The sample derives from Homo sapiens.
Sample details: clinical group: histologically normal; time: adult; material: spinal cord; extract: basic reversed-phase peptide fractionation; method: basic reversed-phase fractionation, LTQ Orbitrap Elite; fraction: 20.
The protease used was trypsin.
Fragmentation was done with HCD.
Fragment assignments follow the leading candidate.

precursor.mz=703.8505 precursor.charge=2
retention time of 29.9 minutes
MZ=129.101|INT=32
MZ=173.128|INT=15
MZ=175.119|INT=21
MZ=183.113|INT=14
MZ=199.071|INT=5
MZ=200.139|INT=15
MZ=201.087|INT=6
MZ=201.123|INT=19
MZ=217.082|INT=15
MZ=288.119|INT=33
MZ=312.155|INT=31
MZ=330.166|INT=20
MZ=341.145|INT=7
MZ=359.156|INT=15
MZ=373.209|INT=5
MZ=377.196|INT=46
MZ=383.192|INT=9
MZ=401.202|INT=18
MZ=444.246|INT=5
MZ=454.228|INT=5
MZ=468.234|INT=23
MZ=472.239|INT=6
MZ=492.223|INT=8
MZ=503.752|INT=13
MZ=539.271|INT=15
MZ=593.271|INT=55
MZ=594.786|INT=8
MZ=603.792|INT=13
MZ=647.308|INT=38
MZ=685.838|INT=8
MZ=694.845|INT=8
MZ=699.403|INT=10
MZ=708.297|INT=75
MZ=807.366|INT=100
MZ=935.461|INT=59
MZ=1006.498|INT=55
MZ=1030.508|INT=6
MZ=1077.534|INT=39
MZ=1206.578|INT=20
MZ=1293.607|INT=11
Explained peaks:
mz,ion
807.366,y7
708.297,y6
935.461,y8
1006.498,y9
593.271,y5
377.196,y3
1077.534,y10
647.308,y12++
288.119,int(SEA)
312.155,b3-H2O
468.234,y8++
175.119,y1
1206.578,y11
330.166,b3
201.123,b2
401.202,b4
200.139,int(AK)
359.156,int(SEAA)
539.271,y10++
173.128,a2
217.082,int(SE)
183.113,b2-H2O
603.792,y11++
503.752,y9++
1293.607,y12
699.403,b7
383.192,b4-H2O
594.786,y11-H2O++
694.845,precursor-H2O++
492.223,y4
201.087,int(EA)
472.239,b5
1030.508,b10
199.071,int(SE-H2O)
454.228,b5-H2O
444.246,a5
373.209,a4
Suggested sequence: LSEAAKVN[Deamidated]TDAMR
Chance of being right: 0.99
Modified residues: deamidation on N8; Molecular formula: C57H99N17O22S; Theoretical neutral mass: 1405.6871 Da; Precursor error: -0.5 ppm; Explained intensity: 95%; Backbone bonds with an ion: 11 of 12; Protein match: Neurofilament heavy polypeptide (NEFH, P12036); Residues: 300-312; Order taken from the database: A11-M12